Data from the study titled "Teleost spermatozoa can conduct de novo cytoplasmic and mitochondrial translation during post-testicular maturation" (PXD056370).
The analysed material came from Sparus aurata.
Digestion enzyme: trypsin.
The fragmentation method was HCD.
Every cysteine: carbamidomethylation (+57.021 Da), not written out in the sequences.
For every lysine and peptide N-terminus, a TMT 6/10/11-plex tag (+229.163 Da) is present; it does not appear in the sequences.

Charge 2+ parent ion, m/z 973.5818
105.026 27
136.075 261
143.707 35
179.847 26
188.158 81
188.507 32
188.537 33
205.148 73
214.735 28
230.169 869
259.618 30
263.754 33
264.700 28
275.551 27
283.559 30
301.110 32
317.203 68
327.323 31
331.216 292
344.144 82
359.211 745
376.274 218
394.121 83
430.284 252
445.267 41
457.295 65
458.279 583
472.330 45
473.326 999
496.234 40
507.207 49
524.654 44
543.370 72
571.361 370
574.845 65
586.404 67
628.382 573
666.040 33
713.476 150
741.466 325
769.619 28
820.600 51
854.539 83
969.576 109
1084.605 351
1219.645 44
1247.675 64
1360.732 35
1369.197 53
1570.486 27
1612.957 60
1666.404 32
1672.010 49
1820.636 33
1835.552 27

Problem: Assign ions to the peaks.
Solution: 376.274 y1, 473.326 y2, 586.404 y3, 359.211 b1, 458.279 b2, 571.361 b3, 628.382 b4, 741.466 b5, 854.539 b6, 969.576 b7, 1084.605 b8, 1247.675 b9, 331.216 a1, 430.284 a2, 543.370 a3, 713.476 a5, 344.144 int(LDD), 394.121 int(DDY), 507.207 int(LDDY), 136.075 immonium Y, 230.169 intact tag

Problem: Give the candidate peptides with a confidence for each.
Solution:
1. EVLGLLDDYLIPK, probability 0.99

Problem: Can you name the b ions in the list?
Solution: b1, b2, b3, b4, b5, b6, b7, b8 and b9.